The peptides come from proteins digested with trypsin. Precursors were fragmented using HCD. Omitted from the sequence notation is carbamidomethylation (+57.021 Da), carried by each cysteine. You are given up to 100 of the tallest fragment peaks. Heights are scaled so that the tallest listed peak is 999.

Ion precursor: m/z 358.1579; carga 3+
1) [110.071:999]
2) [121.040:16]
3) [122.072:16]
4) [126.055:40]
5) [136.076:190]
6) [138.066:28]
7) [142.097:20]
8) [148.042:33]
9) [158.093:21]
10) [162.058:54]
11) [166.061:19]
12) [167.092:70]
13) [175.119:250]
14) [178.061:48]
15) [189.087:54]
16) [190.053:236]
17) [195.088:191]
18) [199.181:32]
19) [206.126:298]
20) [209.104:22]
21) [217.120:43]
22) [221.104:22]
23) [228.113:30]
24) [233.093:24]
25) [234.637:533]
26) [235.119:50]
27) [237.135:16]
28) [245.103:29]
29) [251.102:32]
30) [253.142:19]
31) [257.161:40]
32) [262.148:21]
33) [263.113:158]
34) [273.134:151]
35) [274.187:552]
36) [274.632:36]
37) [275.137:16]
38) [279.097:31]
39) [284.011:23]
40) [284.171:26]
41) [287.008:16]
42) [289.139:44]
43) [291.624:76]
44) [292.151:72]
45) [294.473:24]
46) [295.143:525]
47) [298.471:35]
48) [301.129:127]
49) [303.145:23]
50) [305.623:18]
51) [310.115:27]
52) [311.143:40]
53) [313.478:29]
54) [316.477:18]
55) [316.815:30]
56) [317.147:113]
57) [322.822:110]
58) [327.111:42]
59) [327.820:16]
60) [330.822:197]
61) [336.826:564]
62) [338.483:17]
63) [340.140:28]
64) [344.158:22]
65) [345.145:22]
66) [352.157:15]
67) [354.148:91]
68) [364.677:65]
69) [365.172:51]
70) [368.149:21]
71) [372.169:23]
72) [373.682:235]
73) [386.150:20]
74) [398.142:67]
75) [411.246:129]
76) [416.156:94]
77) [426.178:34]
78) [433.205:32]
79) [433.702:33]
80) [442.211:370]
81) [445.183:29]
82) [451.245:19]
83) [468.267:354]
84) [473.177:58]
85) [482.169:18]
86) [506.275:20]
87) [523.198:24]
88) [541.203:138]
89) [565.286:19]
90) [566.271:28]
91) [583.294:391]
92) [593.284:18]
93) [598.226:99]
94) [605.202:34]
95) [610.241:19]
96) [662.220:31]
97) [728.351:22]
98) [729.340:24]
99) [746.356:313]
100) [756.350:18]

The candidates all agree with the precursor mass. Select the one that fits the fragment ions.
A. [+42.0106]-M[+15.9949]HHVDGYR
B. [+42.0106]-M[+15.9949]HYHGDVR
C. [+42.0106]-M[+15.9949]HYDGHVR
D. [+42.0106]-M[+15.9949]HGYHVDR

(C)
In terms of matched b and y ions, the counts are 7 for A, 9 for B, 15 for C and 6 for D.

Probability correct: 0.99
Fragment ions:
110.071  immonium H
136.076  immonium Y
158.093  y1-NH3
162.058  a1
167.092  internal GH-CO
175.119  y1
190.053  b1
195.088  internal GH
206.126  y3++
234.637  y4++
237.135  internal HV
251.102  internal YD-CO
257.161  y2-NH3
263.113  b2-CH4SO
273.134  internal HY-CO
274.187  y2
279.097  internal YD
292.151  y5++
295.143  y7+++
301.129  internal HY
310.115  internal DGH
327.111  b2
336.826  precursor-CH4SO+++
352.157  precursor-H2O+++
364.677  y6-H2O++
365.172  y6-NH3++
373.682  y6++
411.246  y3
416.156  internal HYD
426.178  b3-CH4SO
433.205  y7-H2O++
433.702  y7-NH3++
442.211  y7++
451.245  y4-NH3
468.267  y4
473.177  internal HYDG
541.203  b4-CH4SO
565.286  y5-H2O
566.271  y5-NH3
583.294  y5
598.226  b5-CH4SO
605.202  b4
662.220  b5
728.351  y6-H2O
746.356  y6